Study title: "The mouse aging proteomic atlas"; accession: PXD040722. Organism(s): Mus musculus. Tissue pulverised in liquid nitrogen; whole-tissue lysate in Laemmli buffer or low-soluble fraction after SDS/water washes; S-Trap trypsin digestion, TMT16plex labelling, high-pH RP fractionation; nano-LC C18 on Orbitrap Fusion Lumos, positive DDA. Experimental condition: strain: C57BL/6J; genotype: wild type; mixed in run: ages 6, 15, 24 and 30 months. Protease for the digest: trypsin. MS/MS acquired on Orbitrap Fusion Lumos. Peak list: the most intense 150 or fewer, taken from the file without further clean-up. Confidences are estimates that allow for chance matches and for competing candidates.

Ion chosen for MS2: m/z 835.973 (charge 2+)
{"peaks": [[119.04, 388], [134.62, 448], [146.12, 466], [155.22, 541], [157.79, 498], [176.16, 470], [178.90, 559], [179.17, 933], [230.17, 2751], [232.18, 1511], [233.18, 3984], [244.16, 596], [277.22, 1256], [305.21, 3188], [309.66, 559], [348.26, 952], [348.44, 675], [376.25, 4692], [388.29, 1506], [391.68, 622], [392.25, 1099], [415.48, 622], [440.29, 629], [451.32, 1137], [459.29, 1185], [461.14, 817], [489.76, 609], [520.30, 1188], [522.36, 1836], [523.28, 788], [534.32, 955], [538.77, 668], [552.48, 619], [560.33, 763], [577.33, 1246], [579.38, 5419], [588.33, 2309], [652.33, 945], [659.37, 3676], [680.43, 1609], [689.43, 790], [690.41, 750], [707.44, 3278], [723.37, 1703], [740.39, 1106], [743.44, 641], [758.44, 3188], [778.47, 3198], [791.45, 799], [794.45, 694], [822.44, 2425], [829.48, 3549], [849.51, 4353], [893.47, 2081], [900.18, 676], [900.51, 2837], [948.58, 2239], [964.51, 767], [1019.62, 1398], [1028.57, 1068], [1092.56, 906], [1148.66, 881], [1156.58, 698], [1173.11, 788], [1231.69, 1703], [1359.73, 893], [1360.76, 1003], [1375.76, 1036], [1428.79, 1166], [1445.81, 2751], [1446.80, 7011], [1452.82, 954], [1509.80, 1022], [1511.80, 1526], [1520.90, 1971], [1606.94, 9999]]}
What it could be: {"[+304.2071]-AM[+15.9949]EAVAAQGK[+304.2071]A": "almost certain"}
Matched intensity: 50%
Bond coverage: 10 of 10
Protein match: Phosphoglycerate mutase 2 (Pgam2, O70250)
Organism: Mus musculus
Termini: one end was not made by the enzyme
Residues the ladder does not order: none
Labelled peaks:
- y3, 579.38
- b1, 376.25
- y6, 849.51
- b4-64, 659.37
- b6-64, 829.48
- y4, 707.44
- y5, 778.47
- cleaved tag, 305.21
- b5-64, 758.44
- b7-64, 900.51
- b5, 822.44
- b3-64, 588.33
- y7, 948.58
- b6, 893.47
- y2, 522.36
- b4, 723.37
- y10-64, 1231.69
- y8, 1019.62
- b2-64, 459.29
- b8-64, 1028.57
- a1, 348.26
- b3, 652.33
- b8, 1092.56
- y9, 1148.66
- b10^2+, 791.45
- y4-18, 689.43
- b2, 523.28
- b7, 964.51
- y4-17, 690.41